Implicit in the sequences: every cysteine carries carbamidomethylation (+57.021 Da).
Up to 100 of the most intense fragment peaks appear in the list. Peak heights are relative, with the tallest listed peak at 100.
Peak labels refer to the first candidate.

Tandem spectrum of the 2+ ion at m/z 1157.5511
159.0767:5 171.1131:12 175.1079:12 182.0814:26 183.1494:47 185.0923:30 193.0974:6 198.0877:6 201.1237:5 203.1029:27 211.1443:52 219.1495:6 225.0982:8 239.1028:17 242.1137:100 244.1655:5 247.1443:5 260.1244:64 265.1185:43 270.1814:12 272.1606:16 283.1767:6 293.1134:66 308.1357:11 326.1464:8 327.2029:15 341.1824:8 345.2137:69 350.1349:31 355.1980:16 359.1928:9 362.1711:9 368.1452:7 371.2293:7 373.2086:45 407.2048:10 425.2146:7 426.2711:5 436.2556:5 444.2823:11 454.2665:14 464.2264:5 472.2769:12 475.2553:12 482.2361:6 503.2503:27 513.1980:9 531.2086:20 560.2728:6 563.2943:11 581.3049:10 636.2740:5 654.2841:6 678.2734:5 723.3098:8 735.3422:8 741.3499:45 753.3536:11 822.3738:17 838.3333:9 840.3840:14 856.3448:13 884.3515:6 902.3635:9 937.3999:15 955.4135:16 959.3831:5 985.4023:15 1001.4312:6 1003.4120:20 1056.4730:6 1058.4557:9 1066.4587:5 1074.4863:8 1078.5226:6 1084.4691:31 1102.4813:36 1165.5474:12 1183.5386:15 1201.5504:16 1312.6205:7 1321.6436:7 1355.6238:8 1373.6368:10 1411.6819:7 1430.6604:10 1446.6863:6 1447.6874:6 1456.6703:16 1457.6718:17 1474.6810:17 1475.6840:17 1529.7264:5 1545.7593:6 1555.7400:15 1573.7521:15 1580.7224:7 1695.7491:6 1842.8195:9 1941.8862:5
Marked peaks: 159.0767 (internal-TG); 171.1131 (internal-GI); 175.1079 (a2); 182.0814 (y1); 183.1494 (internal-PI-CO); 185.0923 (b2-H2O); 201.1237 (internal-TV); 203.1029 (b2); 211.1443 (internal-PI); 219.1495 (internal-VF-CO); 225.0982 (internal-SH); 239.1028 (y2); 242.1137 (b3-H2O); 247.1443 (internal-VF); 260.1244 (b3); 265.1185 (internal-YE-CO); 270.1814 (internal-GIV); 272.1606 (internal-TGI); 293.1134 (internal-YE); 308.1357 (internal-SHT-H2O); 326.1464 (internal-SHT); 345.2137 (a4); 350.1349 (y3-H2O); 355.1980 (b4-H2O); 362.1711 (internal-VFD); 368.1452 (y3); 371.2293 (internal-TGIV); 373.2086 (b4); 425.2146 (internal-VSHT); 444.2823 (a5); 454.2665 (b5-H2O); 472.2769 (b5); 475.2553 (internal-IVFD); 503.2503 (internal-PIYE); 513.1980 (y4-H2O); 531.2086 (y4); 560.2728 (internal-PIYEG); 741.3499 (y6); 1078.5226 (y9); 1165.5474 (y10); 1321.6436 (y12); 1355.6238 (b14-H2O); 1373.6368 (b14); 1446.6863 (a15); 1447.6874 (a15 M+1); 1456.6703 (b15-H2O); 1457.6718 (b15-H2O M+1); 1474.6810 (b15); 1475.6840 (y14-H2O); 1545.7593 (a16); 1555.7400 (b16-H2O); 1573.7521 (b16); 1580.7224 (y15); 1695.7491 (y16); 1842.8195 (y17); 1941.8862 (y18)
Candidate: TTGIVFDSGDGVSHTVPIYEGY
P(correct): 99%
Modifications: none; Chemical formula: C104H152N24O36; Matched intensity: 71%; Bond coverage: 16 of 21; Neutral mass: 2313.088 Da; Specificity: one end was not made by the enzyme; Order taken from the database: S8-D10, G11-V12, P17-I18

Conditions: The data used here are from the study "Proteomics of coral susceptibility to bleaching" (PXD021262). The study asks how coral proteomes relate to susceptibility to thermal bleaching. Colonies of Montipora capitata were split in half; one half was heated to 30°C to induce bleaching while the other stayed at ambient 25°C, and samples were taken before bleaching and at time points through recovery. Sample conditions: organism: Montipora capitata; material: coral tissue and skeletal matrix. Protease: trypsin. MS/MS on Q Exactive, fragmentation by HCD.